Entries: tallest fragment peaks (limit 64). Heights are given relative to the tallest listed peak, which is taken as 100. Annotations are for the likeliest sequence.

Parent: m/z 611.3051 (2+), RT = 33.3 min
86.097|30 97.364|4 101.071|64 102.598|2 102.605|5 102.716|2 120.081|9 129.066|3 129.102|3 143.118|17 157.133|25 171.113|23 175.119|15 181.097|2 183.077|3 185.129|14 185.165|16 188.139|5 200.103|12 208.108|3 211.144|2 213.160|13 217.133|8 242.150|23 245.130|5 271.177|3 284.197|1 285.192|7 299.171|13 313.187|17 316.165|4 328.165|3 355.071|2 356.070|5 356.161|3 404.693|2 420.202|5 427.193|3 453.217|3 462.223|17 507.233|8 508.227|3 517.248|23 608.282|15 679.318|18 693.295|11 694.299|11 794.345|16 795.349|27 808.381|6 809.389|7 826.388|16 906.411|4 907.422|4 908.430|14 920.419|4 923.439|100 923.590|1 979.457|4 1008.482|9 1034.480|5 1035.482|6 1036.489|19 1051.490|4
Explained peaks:
y9: 923.439
Q immonium: 101.071
b2: 171.113
y10-H2O++: 517.248
y7: 679.318
a2: 143.118
y9++: 462.223
y8: 826.388
y6: 608.282
y1: 175.119
b3: 299.171
AQ internal: 200.103
F immonium: 120.081
PF-CO internal: 217.133
y5: 507.233
y8-H2O: 808.381
y10-NH3 13C: 1035.482
y10-NH3: 1034.480
y4: 420.202
PF internal: 245.130
y9-NH3 13C: 907.422
y9-NH3: 906.411
y10: 1051.490
PFA internal: 316.165
a3: 271.177
y9-H2O++: 453.217
y8-H2O++: 404.693
Peptide: VAQPFATSGGMR
Match confidence: very strong
Mods: none
Monoisotopic mass: 1220.5972 Da
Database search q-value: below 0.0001
Protein match: Uncharacterized protein (Pden_2204, A1B452)
Residues: 136-147
Protein's organism: Paracoccus denitrificans

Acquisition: The biological source of the sample is Paracoccus denitrificans SD1. Experimental condition: material: cells. The proteins were cleaved with trypsin. Fragmentation by HCD; spectra measured on Orbitrap Exploris 480.